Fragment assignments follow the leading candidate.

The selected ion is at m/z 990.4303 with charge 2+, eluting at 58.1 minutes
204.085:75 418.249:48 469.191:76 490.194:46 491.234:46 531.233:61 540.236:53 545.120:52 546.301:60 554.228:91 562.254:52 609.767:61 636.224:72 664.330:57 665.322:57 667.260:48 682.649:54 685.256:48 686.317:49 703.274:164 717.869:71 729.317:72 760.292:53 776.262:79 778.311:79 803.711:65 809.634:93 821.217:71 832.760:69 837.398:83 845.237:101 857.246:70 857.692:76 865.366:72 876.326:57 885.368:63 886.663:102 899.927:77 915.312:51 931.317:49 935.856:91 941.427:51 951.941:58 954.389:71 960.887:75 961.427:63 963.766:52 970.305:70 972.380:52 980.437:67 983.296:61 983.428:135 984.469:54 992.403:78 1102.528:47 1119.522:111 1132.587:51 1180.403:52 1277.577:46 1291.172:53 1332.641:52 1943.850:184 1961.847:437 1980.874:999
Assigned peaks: 1119.522: y9 | 1277.577: y11 | 703.274: b6 | 760.292: b7 | 685.256: b6-H2O | 972.380: b9-H2O
Candidate: TEDDELGTEELSDEELR
Probability correct: 0.60
Alternative assignments: none

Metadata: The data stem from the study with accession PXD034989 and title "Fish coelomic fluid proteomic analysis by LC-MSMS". Digestion enzyme: trypsin. Instrument = timsTOF Pro.